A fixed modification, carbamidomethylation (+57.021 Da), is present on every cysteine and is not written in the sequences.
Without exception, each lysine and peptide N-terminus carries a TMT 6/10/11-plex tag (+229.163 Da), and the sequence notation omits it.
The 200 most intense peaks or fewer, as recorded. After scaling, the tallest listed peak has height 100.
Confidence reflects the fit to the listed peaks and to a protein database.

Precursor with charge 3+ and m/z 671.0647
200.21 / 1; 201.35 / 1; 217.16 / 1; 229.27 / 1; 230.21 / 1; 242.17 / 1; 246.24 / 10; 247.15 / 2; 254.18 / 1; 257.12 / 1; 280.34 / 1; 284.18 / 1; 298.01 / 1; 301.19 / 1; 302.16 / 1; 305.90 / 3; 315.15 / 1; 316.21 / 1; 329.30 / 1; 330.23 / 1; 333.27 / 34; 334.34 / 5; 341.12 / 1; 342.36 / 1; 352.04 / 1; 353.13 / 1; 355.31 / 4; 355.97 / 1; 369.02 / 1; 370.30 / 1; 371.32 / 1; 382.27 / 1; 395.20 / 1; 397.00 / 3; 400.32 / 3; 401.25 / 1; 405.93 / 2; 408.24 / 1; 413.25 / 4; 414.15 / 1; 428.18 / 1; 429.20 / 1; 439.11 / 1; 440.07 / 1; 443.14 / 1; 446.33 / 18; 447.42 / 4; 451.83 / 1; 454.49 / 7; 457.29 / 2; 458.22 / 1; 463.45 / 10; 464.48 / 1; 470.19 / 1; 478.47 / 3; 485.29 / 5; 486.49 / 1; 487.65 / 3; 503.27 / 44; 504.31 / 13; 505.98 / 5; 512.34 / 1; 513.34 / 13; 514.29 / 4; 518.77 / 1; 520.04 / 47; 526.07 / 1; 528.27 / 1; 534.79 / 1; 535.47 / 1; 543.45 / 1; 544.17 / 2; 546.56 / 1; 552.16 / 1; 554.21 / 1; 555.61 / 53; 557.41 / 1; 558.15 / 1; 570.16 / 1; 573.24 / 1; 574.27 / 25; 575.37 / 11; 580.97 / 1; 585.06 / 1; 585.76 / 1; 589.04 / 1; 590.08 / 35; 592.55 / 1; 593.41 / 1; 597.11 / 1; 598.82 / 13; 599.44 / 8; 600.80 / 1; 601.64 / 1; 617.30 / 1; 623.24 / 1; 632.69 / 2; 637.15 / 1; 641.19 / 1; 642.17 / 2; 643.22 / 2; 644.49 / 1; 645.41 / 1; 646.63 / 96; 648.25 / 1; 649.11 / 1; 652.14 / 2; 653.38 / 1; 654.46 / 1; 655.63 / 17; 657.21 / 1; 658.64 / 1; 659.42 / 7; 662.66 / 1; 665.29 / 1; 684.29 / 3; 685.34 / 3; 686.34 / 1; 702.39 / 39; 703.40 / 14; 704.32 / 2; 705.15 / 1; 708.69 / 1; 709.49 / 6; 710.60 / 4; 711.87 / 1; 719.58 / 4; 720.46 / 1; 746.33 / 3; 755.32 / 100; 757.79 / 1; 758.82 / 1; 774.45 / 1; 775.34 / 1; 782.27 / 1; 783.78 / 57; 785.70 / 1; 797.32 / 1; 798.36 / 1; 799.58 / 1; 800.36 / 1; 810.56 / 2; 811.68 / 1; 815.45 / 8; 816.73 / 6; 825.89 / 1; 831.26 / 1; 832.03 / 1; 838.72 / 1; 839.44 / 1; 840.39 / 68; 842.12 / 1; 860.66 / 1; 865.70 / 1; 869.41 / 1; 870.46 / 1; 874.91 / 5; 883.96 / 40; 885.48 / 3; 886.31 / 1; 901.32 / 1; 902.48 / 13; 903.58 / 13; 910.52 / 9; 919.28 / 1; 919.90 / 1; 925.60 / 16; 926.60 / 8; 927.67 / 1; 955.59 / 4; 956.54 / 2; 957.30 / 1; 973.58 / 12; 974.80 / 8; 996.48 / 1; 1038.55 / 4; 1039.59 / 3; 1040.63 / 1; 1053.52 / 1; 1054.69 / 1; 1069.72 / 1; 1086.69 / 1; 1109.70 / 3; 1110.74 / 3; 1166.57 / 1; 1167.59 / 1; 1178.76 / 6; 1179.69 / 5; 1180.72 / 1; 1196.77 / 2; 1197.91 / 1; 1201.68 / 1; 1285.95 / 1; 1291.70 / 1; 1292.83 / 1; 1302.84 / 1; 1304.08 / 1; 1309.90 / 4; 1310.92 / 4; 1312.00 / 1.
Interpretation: VALPVTDIASIQAGLSAR
Match confidence: near certain
Not ruled out: none
Modified residues: only the fixed ones
Calculated monoisotopic mass: 2010.1676 Da
Species: Paratrimastix pyriformis
Peak assignments: {"246.24": "y2", "333.27": "y3", "400.32": "b2", "446.33": "y4", "447.42": "y4 isotope", "463.45": "b7^2", "503.27": "y5", "504.31": "y5 isotope", "513.34": "b3", "514.29": "b3 isotope", "520.04": "b8^2", "555.61": "b9^2", "574.27": "y6", "575.37": "y6 isotope", "590.08": "b10-H2O^2", "598.82": "b10^2", "646.63": "b11-H2O^2", "655.63": "b11^2", "702.39": "y7", "703.40": "y7 isotope", "709.49": "b5", "719.58": "b12^2", "755.32": "b13^2", "783.78": "b14^2", "810.56": "b6", "811.68": "b6 isotope", "815.45": "y8", "840.39": "b15^2", "883.96": "b16^2", "885.48": "y9-NH3", "886.31": "y9-NH3 isotope", "902.48": "y9", "910.52": "b17-H2O^2 or b17-NH3^2", "925.60": "b7", "926.60": "b7 isotope", "955.59": "y10-H2O", "973.58": "y10", "1038.55": "b8", "1039.59": "b8 isotope", "1109.70": "b9", "1110.74": "b9 isotope", "1178.76": "b10-H2O", "1179.69": "b10-H2O isotope", "1196.77": "b10", "1197.91": "b10 isotope", "1309.90": "b11"}

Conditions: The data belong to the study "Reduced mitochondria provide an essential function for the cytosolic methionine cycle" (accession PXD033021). Taxonomy: Paratrimastix pyriformis. Experimental condition: material: cells; tmt channels: differential centrifugation subcellular fractions (LOPIT). The digesting enzyme was trypsin. Measured on Orbitrap Fusion (CID). The fragment scans are low resolution (about ±0.5 m/z).